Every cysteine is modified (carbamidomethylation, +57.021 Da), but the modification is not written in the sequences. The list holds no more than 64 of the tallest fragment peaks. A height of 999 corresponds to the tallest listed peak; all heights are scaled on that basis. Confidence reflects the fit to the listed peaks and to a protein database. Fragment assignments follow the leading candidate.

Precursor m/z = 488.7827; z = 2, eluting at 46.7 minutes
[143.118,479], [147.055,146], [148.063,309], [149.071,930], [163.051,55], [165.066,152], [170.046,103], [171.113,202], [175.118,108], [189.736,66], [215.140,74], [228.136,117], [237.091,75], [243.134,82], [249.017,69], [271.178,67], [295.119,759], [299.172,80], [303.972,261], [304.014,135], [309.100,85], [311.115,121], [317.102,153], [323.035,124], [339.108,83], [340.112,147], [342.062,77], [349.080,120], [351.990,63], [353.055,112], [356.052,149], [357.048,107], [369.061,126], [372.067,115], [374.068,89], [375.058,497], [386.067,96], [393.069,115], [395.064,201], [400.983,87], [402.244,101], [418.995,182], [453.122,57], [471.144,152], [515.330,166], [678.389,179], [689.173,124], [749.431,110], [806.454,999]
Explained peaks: y1 +R at 175.118; y5 at 678.389; y6 +A at 749.431; y7 +G at 806.454; b2 +GL at 171.113; b3 +G at 228.136; b4 +A at 299.172; a2 at 143.118; a4 at 271.178
Possible peptides:
1) GLGAVLYQR: 95%
Monoisotopic mass: 975.5502 Da
Cleavages seen: 4 of 8
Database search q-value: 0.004
Observed mass: 975.551 Da
Residues the ladder does not order: G1-L2, V5-Q8

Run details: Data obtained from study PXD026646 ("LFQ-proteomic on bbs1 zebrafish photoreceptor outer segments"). Sample origin: Danio rerio. Study of the role of Bbs1/BBSome in zebrafish photoreceptor outer segment protein composition. Outer segments were mechanically isolated and sucrose-gradient enriched from adult (5 month) zygotic bbs1 mutants and wild-type sibling controls (4 pooled samples each) and analysed by label-free quantitative proteomics. Sample conditions: material: photoreceptor outer segments (retina); genotype: bbs1 knockout; time: adult, 5 months; extract: sucrose gradient enriched outer segments. Enzymatic digestion was performed using trypsin. Note that the data were acquired on Q Exactive HF with HCD fragmentation.